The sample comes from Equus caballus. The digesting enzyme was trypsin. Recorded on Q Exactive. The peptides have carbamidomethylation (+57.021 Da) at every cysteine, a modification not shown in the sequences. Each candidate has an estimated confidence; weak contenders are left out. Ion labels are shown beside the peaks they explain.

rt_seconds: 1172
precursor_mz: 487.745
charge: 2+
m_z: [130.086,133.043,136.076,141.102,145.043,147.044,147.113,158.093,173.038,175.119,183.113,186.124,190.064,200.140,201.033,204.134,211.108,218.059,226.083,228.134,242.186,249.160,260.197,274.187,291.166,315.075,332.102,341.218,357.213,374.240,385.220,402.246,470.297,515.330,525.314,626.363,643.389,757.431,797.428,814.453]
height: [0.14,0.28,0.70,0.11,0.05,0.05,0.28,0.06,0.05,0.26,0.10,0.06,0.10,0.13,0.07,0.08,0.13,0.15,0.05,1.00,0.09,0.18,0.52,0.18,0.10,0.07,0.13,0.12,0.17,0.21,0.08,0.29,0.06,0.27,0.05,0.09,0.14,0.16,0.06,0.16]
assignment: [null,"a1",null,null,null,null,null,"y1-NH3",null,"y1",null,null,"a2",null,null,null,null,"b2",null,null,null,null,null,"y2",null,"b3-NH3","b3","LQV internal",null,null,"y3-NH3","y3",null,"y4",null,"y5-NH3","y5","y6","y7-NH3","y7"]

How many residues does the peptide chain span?
Residue count: 8.

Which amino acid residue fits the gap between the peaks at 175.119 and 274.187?
That is a gap of 99.068, so it matches valine (V) (residue mass 99.068).

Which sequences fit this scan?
{"CGNQLQVR": "99%"}

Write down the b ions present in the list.
b2 and b3.

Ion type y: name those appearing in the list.
y1, y2, y3, y4, y5, y6 and y7.

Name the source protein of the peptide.
Complement C5 (C5, A0A9L0RMF3), residues 567 to 574.